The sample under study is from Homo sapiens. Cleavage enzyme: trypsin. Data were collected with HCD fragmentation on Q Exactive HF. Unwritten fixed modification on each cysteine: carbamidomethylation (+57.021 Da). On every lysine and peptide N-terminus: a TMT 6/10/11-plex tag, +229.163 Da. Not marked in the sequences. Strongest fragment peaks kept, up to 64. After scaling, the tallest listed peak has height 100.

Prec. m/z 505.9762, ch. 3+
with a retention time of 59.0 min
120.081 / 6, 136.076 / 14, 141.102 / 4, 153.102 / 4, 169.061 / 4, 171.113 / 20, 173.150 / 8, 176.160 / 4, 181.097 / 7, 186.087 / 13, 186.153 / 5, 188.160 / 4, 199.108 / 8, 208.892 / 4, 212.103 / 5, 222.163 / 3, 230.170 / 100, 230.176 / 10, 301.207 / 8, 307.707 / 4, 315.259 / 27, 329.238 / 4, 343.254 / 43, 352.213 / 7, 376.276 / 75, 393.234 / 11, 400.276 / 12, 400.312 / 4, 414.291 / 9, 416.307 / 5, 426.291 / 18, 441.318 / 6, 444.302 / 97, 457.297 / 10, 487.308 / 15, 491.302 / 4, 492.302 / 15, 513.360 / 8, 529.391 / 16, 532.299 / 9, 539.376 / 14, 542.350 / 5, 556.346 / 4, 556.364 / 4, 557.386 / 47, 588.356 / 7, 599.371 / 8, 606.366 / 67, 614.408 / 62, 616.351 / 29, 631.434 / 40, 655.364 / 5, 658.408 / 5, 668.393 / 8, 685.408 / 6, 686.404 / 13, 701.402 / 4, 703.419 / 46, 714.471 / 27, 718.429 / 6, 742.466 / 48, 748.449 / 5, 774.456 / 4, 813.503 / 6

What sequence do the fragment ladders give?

The 3+ precursor at m/z 505.9762 corresponds to a neutral mass of 1514.907 Da.

y ions in order from the C-terminus, measured from water plus a proton (19.018):
y1 376.276: +357.258 = K(+229.16)
y3 606.366: +230.090 = maybe E + T, or M + V; order not shown
y4 703.419: +97.053 = P
y5 774.456: +71.037 = A
From the final y ion to the whole peptide (MH+): 741.46 = a gap, not read here

The b ions, taken from the N-terminus, build up from a proton (1.007):
b1 343.254: +342.247 = L/I with the terminal +229.16
b2 444.302: +101.048 = T
b3 557.386: +113.084 = L/I
b4 614.408: +57.022 = G
b5 742.466: +128.058 = Q
b6 813.503: +71.037 = A

That gives LTLGQAP[gap 230.090]K; these steps do not settle the rest. Any L could be I.

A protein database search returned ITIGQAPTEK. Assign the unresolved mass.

230.090: TE, 230.090 by calculation
Total: 1514.907 Da calculated, 1514.907 Da from the precursor.

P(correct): 0.99
Fragment matches: 171.113 (int(IG)), 181.097 (int(PT-H2O)), 186.087 (int(GQ)), 199.108 (int(PT)), 230.170 (intact tag), 315.259 (a1), 343.254 (b1), 352.213 (y4++), 376.276 (y1), 416.307 (a2), 426.291 (b2-H2O), 444.302 (b2), 487.308 (y2-H2O), 529.391 (a3), 539.376 (b3-H2O), 557.386 (b3), 588.356 (y3-H2O), 606.366 (y3), 614.408 (b4), 685.408 (y4-H2O), 703.419 (y4), 714.471 (a5), 742.466 (b5), 774.456 (y5), 813.503 (b6)